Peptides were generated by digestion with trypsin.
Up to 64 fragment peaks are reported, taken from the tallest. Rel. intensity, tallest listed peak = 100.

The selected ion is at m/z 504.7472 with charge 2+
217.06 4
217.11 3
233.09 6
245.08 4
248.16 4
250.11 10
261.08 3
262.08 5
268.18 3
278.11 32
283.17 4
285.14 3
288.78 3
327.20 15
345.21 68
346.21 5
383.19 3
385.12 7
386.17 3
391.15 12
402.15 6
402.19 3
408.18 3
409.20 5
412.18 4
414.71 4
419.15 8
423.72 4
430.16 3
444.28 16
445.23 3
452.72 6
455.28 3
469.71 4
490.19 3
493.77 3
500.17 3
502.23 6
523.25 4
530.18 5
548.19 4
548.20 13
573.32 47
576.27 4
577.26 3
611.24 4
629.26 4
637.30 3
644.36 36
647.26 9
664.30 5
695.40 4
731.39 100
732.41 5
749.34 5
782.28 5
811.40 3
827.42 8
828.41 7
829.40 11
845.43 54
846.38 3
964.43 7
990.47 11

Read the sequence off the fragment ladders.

Since the precursor at m/z 504.7472 has charge 2+, its neutral mass is 1007.480 Da.

y ladder from the C-terminus, baseline water + proton = 19.018:
y2 248.16: +229.14 = a gap, perhaps K + T
y3 345.21: +97.05 = P
y4 444.28: +99.07 = V
y5 573.32: +129.04 = E
y6 644.36: +71.04 = A
y7 731.39: +87.03 = S
y8 845.43: +114.04 = N
MH+ exceeds the last y ion by 163.06, corresponding to Y

Series: b; read from: N-terminus; start: a proton (1.007):
b2 278.11: +277.10 = a gap, perhaps N + Y
b(n) 664.30: +386.19 = an unresolved gap
Going from the last b ion to the whole peptide (MH+ minus water): 326.18 = an unresolved gap

Partial sequence: YNSAEVP(229.14 Da).

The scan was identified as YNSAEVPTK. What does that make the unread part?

TK weighs 229.143, for the gap of 229.14.
Calculated mass 1007.492 Da; observed 1007.480 Da.

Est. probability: 0.99
Annotated peaks: 248.16 is y2+ | 345.21 is y3+ | 444.28 is y4+ | 573.32 is y5+ | 644.36 is y6+ | 731.39 is y7+ | 845.43 is y8+ | 278.11 is b2+ | 664.30 is b6+ | 327.20 is y3-H2O+ | 827.42 is y8-H2O+ | 828.41 is y8-NH3+ | 419.15 is b4-NH3+ | 548.20 is b5-NH3+ | 647.26 is b6-NH3+ | 250.11 is a2+